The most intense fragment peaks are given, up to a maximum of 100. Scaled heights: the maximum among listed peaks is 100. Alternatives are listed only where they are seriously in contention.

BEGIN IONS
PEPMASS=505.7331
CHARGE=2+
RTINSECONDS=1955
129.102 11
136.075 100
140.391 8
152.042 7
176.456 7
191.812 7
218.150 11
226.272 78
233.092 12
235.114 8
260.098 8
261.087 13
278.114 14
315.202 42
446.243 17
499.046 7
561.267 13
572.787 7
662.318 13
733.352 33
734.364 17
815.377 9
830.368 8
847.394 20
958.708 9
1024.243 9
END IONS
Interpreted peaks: 218.150: y2 +AK | 315.202: y3 +P | 446.243: y4 +M | 561.267: y5 +D | 662.318: y6 +T | 733.352: y7 +A | 847.394: y8 +N | 278.114: b2 +YN | 129.102: y1-H2O | 830.368: y8-NH3 | 261.087: b2-NH3 | 136.075: Imm-Y
Suggested sequence: YNATDMPAK - 99%
Mods: none
Mass error: -2.2 ppm
Explained intensity: 60%
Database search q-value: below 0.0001
Order not fixed by the main ion series: A8-K9

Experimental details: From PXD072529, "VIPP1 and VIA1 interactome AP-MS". Species in the dataset: Synechocystis sp. PCC 6803 and Chlamydomonas reinhardtii. The peptides result from digestion with trypsin. Which fragmentation method? HCD.